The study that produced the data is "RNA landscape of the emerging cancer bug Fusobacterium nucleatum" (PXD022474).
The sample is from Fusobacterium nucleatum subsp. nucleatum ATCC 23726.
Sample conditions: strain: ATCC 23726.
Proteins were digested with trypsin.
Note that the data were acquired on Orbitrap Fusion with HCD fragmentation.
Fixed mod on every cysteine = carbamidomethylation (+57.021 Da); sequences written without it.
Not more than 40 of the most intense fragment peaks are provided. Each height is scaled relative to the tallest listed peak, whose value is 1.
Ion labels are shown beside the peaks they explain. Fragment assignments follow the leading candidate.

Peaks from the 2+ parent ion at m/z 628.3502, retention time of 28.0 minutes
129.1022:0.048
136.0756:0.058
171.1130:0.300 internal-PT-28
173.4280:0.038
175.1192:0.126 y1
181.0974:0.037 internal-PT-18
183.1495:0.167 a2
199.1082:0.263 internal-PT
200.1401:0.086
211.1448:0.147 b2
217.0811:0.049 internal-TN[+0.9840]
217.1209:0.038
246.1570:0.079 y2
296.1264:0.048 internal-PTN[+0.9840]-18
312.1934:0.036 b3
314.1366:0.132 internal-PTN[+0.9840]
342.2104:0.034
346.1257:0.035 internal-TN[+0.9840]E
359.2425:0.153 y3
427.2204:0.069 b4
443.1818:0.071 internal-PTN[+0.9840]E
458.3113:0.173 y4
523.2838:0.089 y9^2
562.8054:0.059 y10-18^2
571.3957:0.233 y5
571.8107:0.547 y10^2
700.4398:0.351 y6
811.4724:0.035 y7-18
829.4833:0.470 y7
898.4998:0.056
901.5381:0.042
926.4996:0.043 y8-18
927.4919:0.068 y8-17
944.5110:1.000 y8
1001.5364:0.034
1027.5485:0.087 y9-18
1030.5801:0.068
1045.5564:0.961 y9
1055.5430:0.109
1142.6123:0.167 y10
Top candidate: IPTN[+0.9840]EELVIAR, probability 99%
Calculated mass: 1254.6820 Da
Mass error: +3.1 ppm
Intensity explained: 91%
Bonds covered: 10 of 10
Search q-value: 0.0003
Protein's organism: Fusobacterium nucleatum
Order taken from the database: none